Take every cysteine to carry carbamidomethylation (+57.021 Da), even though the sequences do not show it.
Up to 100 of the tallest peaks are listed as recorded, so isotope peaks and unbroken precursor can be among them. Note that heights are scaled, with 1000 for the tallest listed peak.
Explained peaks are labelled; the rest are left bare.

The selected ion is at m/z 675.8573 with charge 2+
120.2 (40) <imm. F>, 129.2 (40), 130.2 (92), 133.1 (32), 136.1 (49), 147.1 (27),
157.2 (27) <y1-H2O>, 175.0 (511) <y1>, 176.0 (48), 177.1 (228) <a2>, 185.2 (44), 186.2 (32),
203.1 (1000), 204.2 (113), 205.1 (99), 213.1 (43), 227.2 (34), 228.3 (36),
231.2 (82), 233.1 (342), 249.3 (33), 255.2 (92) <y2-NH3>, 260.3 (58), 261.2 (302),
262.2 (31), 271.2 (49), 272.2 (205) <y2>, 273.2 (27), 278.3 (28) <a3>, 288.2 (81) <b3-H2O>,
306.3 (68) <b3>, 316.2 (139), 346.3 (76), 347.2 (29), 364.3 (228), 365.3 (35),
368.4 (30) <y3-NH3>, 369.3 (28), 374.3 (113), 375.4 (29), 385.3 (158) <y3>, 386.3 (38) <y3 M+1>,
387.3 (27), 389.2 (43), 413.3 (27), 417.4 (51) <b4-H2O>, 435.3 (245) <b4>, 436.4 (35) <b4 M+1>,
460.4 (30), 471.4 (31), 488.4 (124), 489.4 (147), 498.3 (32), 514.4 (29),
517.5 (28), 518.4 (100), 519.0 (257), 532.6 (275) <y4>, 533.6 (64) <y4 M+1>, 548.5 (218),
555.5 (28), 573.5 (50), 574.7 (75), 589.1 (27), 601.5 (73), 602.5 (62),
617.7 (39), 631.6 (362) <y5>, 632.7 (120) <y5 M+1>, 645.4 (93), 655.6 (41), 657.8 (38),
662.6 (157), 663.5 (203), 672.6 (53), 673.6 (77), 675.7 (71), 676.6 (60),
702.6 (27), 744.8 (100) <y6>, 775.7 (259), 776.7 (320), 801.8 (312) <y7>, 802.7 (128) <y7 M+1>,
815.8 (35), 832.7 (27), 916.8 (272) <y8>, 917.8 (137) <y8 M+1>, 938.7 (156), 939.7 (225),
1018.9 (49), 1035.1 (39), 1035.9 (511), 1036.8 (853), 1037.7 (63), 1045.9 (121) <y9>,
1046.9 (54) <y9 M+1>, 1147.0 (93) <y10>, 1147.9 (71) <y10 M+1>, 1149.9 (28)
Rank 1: GFTEDGIVFLPR (99%)
Modifications: none
Elemental formula: C63H95N15O18
Monoisotopic mass: 1349.6980 Da
Intensity explained: 33%
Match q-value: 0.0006
Observed mass: 1349.700 Da
Order not fixed by the main ion series: G1-F2

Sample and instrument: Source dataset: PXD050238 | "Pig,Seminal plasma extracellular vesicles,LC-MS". Taxonomy: Sus scrofa domesticus. Conditions of this sample: strain: Yorkshire; material: seminal plasma extracellular vesicles; extract: ultracentrifugation-isolated vesicles, urea lysis, FASP trypsin digest. Peptides were produced with trypsin as the protease. Spectra from Orbitrap Fusion, fragmentation method HCD. Fragment tolerance: 0.5 m/z.